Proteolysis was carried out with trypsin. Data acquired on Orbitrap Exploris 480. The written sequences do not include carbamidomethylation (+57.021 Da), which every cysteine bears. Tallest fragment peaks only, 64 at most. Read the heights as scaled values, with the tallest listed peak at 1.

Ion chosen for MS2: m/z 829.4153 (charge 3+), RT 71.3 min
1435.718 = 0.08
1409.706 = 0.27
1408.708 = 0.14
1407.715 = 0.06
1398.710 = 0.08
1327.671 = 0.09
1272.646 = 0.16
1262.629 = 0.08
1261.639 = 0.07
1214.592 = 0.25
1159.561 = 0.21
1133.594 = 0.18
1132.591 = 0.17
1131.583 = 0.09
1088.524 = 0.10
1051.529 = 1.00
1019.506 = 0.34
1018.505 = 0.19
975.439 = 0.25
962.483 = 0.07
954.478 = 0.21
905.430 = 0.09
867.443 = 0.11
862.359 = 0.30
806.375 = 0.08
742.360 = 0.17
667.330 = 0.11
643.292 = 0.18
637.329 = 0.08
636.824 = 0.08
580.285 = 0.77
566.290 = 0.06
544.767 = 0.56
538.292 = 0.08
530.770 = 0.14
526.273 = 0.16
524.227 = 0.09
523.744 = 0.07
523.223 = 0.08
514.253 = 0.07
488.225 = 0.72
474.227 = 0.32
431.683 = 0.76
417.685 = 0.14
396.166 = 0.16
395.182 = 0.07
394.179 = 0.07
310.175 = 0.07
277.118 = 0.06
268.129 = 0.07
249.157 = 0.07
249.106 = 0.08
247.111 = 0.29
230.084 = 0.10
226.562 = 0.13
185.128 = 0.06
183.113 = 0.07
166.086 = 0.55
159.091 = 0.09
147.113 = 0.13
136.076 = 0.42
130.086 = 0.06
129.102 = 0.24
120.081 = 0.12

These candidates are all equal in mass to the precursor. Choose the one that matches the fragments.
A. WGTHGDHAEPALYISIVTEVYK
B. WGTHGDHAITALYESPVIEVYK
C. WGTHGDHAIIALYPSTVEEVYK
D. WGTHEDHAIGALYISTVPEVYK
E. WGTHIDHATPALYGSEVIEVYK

Which one? C, WGTHGDHAIIALYPSTVEEVYK.

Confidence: confident
Peak identities: [(129.10, "y1-H2O"), (130.09, "y1-NH3"), (136.08, "Y immonium"), (147.11, "y1"), (159.09, "W immonium"), (185.13, "internal-AI"), (310.18, "y2"), (396.17, "b7 2+"), (431.68, "b8 2+"), (488.23, "b9 2+"), (514.25, "internal-PSTVE"), (526.27, "y9 2+"), (538.29, "y4"), (544.77, "b10 2+"), (580.29, "b11 2+"), (636.82, "b12 2+"), (637.33, "b12 2+ isotope"), (643.29, "internal-PSTVEE"), (667.33, "y5"), (862.36, "b8"), (867.44, "y7"), (954.48, "y8"), (975.44, "b9"), (1051.53, "y9"), (1088.52, "b10"), (1159.56, "b11"), (1214.59, "y10"), (1272.65, "b12"), (1327.67, "y11"), (1398.71, "y12"), (1407.72, "a13"), (1435.72, "b13")]